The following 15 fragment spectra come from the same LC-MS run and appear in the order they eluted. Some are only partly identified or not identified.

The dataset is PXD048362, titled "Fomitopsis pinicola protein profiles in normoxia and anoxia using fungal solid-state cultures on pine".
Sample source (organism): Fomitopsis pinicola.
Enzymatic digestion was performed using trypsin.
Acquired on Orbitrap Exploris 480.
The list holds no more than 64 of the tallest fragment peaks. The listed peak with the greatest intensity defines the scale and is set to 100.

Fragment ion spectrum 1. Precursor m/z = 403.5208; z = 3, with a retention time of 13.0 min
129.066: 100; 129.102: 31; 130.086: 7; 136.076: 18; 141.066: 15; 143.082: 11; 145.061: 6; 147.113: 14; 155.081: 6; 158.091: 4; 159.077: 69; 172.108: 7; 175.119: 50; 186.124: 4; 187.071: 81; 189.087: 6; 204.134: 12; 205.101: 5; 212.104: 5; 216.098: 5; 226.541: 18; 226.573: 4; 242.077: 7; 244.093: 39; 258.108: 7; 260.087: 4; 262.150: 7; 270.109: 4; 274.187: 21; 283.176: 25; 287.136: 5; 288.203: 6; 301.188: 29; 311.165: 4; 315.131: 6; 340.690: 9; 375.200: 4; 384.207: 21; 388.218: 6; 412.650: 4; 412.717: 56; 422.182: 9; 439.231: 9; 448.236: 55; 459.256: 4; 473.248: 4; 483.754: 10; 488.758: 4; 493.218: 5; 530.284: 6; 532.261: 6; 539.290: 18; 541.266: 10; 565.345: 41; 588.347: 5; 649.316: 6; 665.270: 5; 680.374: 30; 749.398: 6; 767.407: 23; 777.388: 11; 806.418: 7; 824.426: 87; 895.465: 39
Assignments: y1 at 175.12, y2 at 262.15, y3 at 422.18, y4 at 493.22, y6 at 665.27, b4 at 473.25, y1-NH3 at 158.09, b3-H2O at 384.21
Sequence: KSWAAGDAC[Carbamidomethyl]SR
Estimated confidence: 90%
Mods: carbamidomethylation on C9
Another precursor seems to contribute: MTRPYTASPGK (3+, m/z 403.54): y1 at 147.11, y2 at 204.13, y3 at 301.19, y4 at 388.22, y5 at 459.26, b5 at 649.32

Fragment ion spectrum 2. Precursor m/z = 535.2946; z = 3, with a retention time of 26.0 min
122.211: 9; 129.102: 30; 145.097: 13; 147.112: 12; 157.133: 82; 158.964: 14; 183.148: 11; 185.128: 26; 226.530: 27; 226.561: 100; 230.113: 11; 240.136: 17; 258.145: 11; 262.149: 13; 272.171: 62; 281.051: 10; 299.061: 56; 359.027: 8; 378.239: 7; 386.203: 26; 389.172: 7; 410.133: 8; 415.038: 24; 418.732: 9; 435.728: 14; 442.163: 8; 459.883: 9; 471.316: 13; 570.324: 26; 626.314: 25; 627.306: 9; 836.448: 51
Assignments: y1 at 147.11, y5 at 626.31, y7 at 836.45, y7^2+ at 418.73, b2 at 185.13, b5 at 570.32, y1-H2O at 129.10, a2 at 157.13, internal EKQ at 386.20
Sequence: AIEKQPTPLTQYSK
Estimated confidence: 90%
Mods: none

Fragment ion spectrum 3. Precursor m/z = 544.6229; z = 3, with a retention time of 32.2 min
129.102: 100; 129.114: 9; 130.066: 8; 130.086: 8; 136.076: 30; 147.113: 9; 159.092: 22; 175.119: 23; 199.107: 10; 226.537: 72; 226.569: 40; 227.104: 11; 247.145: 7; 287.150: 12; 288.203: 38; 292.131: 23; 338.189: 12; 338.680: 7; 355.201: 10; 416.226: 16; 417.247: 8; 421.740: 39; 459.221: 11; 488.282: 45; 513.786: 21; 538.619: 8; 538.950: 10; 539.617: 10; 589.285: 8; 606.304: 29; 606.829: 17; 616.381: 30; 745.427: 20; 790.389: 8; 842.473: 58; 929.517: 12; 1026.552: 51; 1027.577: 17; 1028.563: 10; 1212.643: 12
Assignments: y1 at 175.12, y2 at 288.20, y3 at 417.25, y4 at 488.28, y5 at 616.38, y6 at 745.43, y7 at 842.47, y7^2+ at 421.74, y8 at 929.52, y9 at 1026.55, y9^2+ at 513.79, y10 at 1212.64, y10^2+ at 606.83, b4 at 606.30, b6 at 790.39, b4-NH3 at 589.29, precursor-H2O^3+ at 538.62, precursor-NH3^3+ at 538.95, internal PE-CO at 199.11, internal PE at 227.10, internal YQ at 292.13, imm. R at 129.11, imm. Y at 136.08, imm. W at 159.09
Sequence: KYQWPSPEKAEIR
Estimated confidence: 99%
Mods: none

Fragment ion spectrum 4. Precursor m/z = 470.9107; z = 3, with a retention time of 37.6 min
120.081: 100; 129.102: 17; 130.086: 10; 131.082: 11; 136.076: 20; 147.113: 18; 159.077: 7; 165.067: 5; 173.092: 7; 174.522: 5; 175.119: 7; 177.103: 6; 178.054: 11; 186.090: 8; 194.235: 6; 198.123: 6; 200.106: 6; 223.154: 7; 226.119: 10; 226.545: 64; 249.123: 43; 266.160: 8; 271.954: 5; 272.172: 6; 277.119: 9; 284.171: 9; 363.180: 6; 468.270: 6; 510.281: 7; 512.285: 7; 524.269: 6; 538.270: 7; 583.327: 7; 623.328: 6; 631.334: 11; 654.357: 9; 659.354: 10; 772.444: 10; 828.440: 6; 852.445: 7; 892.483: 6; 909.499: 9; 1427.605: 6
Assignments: y1 at 147.11, y2 at 284.17, y4 at 512.29, y5 at 659.35, y6 at 772.44, y7 at 909.50, b2 at 277.12, y1-H2O at 129.10, y1-NH3 at 130.09, y2-H2O at 266.16, y8-H2O^2+ at 510.28, y10-H2O^2+ at 623.33, a2 at 249.12, internal PQ-CO at 198.12, internal PQ at 226.12, internal PQH at 363.18, imm. F at 120.08
Sequence: FEPQHIFEVHK
Estimated confidence: 99%
Mods: none

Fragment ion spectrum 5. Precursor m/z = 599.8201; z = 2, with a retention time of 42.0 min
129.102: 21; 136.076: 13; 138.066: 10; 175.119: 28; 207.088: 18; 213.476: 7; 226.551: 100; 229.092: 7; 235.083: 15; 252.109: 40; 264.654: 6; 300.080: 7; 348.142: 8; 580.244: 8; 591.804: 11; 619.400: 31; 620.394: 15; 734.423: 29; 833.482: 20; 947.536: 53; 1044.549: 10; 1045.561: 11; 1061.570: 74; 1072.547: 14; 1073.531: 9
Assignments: y1 at 175.12, y5 at 619.40, y6 at 734.42, y7 at 833.48, y8 at 947.54, y9 at 1061.57, b2 at 252.11, b5 at 580.24, y9-NH3 at 1044.55, b2-NH3 at 235.08, b3-H2O at 348.14, internal NN at 229.09, y9-NH3 13C at 1045.56
Sequence: HNNVDFAIIR
Estimated confidence: 99%
Mods: none

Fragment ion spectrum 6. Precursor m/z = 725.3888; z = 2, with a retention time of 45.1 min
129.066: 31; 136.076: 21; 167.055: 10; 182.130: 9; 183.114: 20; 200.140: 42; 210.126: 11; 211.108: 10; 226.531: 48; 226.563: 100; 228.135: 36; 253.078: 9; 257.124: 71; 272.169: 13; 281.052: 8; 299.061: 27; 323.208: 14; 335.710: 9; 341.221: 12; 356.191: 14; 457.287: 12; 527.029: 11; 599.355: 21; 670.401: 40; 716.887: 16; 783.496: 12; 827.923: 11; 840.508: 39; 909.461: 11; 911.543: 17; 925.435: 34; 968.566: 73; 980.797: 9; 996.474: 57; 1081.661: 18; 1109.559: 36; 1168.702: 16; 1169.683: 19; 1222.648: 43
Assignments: y8 at 925.44, y9 at 996.47, y10 at 1109.56, y11 at 1222.65, b2 at 228.14, b3 at 341.22, b2-H2O at 210.13, b2-NH3 at 211.11, b3-H2O at 323.21, a2 at 200.14, precursor-NH3^2+ at 716.89, imm. Y at 136.08
Sequence: QVIIATQYASEAR
Estimated confidence: 75%
Also possible: QVILATQYASEAR (15%)
These differ only by I and L, which have the same mass.

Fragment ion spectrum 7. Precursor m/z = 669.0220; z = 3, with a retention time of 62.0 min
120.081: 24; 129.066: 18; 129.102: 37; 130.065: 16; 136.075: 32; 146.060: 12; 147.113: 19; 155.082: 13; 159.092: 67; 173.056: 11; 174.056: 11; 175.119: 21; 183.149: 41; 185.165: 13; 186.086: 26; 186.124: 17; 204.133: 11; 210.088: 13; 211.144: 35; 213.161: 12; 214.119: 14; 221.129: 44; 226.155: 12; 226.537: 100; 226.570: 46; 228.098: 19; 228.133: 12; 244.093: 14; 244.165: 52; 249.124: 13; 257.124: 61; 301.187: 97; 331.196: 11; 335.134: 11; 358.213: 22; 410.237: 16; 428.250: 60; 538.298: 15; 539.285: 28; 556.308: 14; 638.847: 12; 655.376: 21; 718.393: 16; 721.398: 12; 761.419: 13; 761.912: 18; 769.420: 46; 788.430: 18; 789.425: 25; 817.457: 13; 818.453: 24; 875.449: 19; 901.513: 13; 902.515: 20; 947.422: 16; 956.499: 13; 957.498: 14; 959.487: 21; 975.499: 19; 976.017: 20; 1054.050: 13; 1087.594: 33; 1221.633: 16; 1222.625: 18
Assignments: y1 at 147.11, y2 at 204.13, y3 at 301.19, y15^2+ at 761.42, b2 at 173.06, b10 at 959.49, y1-H2O at 129.10, y2-H2O at 186.12, imm. F at 120.08
Sequence: DGTPLFVASAQHGPNVLPGK
Estimated confidence: 90%
Mods: none
Another precursor seems to contribute: AGQINGYAGDVWNVQPSPK (3+, m/z 667.67): b2 at 129.07, y2 at 244.17, b3 at 257.12, y3 at 331.20, y4 at 428.25, y5 at 556.31, y6 at 655.38, y7 at 769.42, b10 at 947.42

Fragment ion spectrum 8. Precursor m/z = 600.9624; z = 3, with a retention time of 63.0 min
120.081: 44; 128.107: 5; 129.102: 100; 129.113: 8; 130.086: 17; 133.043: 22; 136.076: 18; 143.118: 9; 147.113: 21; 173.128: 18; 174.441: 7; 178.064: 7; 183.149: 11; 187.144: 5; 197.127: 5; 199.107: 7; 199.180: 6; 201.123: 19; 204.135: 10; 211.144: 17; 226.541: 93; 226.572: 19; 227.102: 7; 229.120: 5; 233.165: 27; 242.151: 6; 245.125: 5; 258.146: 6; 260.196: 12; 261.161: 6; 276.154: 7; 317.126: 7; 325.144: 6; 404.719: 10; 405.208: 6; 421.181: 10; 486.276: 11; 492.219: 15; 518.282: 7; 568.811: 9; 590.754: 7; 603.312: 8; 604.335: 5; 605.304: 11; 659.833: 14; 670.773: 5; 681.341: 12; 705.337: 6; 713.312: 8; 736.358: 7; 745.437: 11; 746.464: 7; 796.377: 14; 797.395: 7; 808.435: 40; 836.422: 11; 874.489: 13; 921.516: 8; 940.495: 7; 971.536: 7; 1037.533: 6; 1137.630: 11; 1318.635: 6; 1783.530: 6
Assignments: y1 at 147.11, y2 at 276.15, y4 at 518.28, y5 at 681.34, y6 at 796.38, y8 at 1037.53, y11^2+ at 705.34, b2 at 261.16, y1-H2O at 129.10, y1-NH3 at 130.09, y2-H2O at 258.15, a2 at 233.17, imm. F at 120.08, imm. Y at 136.08
Sequence: LFMKEDQLDYLEEK
Estimated confidence: 99%
Mods: none

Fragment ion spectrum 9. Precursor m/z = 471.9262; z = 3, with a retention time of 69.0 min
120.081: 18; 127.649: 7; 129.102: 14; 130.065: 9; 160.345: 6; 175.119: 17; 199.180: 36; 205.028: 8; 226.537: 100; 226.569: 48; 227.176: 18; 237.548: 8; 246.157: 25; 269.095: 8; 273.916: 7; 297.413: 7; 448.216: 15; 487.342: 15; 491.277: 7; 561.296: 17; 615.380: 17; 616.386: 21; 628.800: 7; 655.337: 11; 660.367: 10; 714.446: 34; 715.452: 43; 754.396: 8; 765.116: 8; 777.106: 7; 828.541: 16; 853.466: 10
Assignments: y1 at 175.12, y2 at 246.16, y4 at 448.22, y5 at 561.30, y6 at 660.37, b5 at 655.34, b6 at 754.40, b7 at 853.47
Sequence: KPGWWVVLSDAR
Estimated confidence: 99%
Mods: none

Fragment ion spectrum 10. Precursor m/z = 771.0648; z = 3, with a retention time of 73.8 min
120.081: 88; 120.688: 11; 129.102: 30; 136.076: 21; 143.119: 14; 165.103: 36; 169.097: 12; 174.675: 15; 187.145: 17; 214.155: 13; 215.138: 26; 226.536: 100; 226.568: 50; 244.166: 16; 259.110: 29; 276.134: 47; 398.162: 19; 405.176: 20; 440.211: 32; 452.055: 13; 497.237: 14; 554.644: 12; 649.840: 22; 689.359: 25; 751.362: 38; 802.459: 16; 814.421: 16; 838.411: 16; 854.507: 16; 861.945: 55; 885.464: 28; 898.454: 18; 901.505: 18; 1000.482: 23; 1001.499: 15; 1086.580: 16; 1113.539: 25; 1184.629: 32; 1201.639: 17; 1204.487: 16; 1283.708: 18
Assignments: y2 at 244.17, y7 at 814.42, y8 at 885.46, y9 at 1000.48, y17^2+ at 861.95, b2 at 276.13, b3 at 405.18, y1-H2O at 129.10, b2-NH3 at 259.11, internal PGGLD at 440.21, imm. F at 120.08
Sequence: FQEIAPGGLDVAIDAGTFHQPK
Estimated confidence: 90%
Mods: none

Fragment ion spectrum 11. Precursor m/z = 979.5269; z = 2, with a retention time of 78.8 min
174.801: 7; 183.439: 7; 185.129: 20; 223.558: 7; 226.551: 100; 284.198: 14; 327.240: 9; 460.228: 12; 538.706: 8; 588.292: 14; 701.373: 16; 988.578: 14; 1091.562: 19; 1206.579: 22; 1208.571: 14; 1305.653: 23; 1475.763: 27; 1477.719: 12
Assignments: y4 at 460.23, y5 at 588.29, y6 at 701.37, y9 at 1091.56, y10 at 1206.58, y11 at 1305.65, y13 at 1475.76, b2 at 185.13, b3 at 284.20
Sequence: IAVAQGLVDYNILQNNGR
Estimated confidence: 99%
Mods: none

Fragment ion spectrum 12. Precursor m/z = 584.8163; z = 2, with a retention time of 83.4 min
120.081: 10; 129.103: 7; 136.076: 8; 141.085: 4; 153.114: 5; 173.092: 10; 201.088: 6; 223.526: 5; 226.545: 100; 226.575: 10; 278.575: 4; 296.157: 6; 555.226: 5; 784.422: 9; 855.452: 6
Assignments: y6 at 784.42, y7 at 855.45, b2 at 201.09, y1-H2O at 129.10, b3-H2O at 296.16, a2 at 173.09, imm. F at 120.08
Sequence: EALAFLETFK
Estimated confidence: 90%
Mods: none

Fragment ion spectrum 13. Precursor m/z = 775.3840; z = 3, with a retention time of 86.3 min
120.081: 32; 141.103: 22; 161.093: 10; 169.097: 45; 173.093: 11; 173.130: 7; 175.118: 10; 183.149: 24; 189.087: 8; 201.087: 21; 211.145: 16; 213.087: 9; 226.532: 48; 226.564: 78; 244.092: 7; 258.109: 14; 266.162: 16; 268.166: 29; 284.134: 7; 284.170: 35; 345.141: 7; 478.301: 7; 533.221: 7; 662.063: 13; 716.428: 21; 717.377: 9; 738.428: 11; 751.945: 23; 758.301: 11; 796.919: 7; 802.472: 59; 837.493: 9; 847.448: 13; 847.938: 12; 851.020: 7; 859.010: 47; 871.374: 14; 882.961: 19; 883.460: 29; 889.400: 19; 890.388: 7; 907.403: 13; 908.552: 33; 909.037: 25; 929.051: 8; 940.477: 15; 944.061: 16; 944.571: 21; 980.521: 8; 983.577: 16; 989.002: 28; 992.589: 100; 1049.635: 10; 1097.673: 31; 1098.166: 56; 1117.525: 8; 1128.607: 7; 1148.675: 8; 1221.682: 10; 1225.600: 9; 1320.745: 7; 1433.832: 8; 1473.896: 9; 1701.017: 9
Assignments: y1 at 175.12, y13^2+ at 796.92, y14^2+ at 847.45, y15^2+ at 882.96, y16^2+ at 940.48, y17^2+ at 989.00, b2 at 201.09, a2 at 173.09, imm. F at 120.08, y15^2+ 13C at 883.46
Sequence: EAFPDATIVRPPIMFGYEDR
Estimated confidence: 90%
Mods: none

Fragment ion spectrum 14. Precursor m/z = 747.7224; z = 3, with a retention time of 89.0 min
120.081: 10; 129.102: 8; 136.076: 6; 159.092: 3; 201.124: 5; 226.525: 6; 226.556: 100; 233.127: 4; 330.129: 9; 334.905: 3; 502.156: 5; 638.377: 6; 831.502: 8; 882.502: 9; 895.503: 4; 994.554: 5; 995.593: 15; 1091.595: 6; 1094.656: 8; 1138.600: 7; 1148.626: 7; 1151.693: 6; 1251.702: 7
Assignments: y5 at 638.38, y8 at 895.50, y10 at 1138.60, y11 at 1251.70, b3 at 330.13, imm. F at 120.08
Sequence: VDDIADLTFLNEASVVHNLR
Estimated confidence: 90%
Mods: none

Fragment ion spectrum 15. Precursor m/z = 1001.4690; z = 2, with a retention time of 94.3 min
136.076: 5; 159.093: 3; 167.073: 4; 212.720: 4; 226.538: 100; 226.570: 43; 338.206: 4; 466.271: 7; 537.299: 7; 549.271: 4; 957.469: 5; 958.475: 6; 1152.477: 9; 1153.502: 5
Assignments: y9 at 1152.48, b3 at 338.21, b4 at 466.27, b5 at 537.30
Sequence: [Gln->pyro-Glu]-QLLQAEAIDVC[Carbamidomethyl]QIDSC[Carbamidomethyl]R
Estimated confidence: 90%
Mods: cyclisation to pyroglutamate on the N-terminus, carbamidomethylation on C11 and carbamidomethylation on C16